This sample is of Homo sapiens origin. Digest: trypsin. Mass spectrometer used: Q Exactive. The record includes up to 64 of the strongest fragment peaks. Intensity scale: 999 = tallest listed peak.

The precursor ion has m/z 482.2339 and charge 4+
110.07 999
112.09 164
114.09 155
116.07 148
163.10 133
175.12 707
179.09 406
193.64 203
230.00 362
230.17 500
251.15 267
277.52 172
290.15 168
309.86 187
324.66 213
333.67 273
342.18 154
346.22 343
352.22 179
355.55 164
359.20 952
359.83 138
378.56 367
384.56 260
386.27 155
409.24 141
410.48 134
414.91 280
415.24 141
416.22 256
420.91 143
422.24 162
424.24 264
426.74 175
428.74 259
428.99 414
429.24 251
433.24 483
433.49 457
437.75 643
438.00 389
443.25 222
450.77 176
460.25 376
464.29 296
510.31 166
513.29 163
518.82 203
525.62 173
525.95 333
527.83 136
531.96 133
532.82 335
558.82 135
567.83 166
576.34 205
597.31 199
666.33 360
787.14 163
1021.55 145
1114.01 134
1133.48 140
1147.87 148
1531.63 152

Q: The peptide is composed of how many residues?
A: 11 residues long.

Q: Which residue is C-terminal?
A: Arginine [R].

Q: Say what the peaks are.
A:
- y(1) +R, 175.12
- y(3) +PS, 359.20
- y(4) +T, 460.25
- y(5) +H, 597.31
- b(1) +(+229.16)-R, 386.27
- b(1)++, 193.64
- b(2)++ +D, 251.15
- y(3)-NH3, 342.18
- y(5)-H2O++, 290.15
- y(6)-H3PO4, 666.33
- y(6)-H3PO4++, 333.67
- b(4)-H3PO4++, 464.29
- b(5)-H3PO4++, 532.82
- Imm-H, 110.07
- Imm-R-NH3, 112.09
- cleaved tag, 230.17

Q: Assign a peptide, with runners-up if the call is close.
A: (+229.16)-RDK(+229.16)S(+79.97)HS(+79.97)HTPSR
Match confidence: 95%